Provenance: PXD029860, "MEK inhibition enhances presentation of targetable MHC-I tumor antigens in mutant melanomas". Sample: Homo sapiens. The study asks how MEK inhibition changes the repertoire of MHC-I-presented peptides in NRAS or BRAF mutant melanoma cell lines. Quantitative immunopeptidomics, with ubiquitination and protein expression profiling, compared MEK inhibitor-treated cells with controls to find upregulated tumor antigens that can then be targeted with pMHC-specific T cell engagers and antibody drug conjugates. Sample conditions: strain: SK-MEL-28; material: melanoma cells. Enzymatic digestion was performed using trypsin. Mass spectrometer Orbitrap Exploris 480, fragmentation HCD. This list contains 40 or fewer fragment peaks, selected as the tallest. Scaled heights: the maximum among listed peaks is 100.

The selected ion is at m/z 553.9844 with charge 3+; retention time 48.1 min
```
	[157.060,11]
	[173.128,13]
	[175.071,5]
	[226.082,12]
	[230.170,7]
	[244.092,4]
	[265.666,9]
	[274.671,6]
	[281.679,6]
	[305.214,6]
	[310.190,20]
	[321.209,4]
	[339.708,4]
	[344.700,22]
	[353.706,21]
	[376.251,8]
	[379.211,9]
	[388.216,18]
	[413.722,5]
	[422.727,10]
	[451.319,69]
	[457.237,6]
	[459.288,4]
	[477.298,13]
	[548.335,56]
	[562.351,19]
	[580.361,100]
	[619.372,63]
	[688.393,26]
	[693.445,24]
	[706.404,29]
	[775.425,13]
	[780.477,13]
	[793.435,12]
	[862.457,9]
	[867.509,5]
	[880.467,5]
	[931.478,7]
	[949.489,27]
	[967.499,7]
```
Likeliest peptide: [TMTpro]-ATAASSSSLEK[TMTpro]
Confidence: 0.99
Molecular formula: C58[13C]14H124N14[15N]4O25; Monoisotopic mass: 1658.9336 Da; Precursor mass error: -1.3 ppm; Matched intensity: 75%; Cleavages seen: 10 of 10; Termini: one end was not made by the enzyme; Order not shown by the fragments: none
Assignments: 157.06 is internal SS-H2O, 175.07 is internal SS, 281.68 is y2-H2O^2, 305.21 is cleaved tag, 376.25 is b1, 451.32 is y1, 459.29 is b2-H2O, 477.30 is b2, 548.34 is b3, 562.35 is y2-H2O, 580.36 is y2, 619.37 is b4, 688.39 is b5-H2O, 693.45 is y3, 706.40 is b5, 775.43 is b6-H2O, 780.48 is y4, 793.44 is b6, 862.46 is b7-H2O, 867.51 is y5, 880.47 is b7, 949.49 is b8-H2O, 967.50 is b8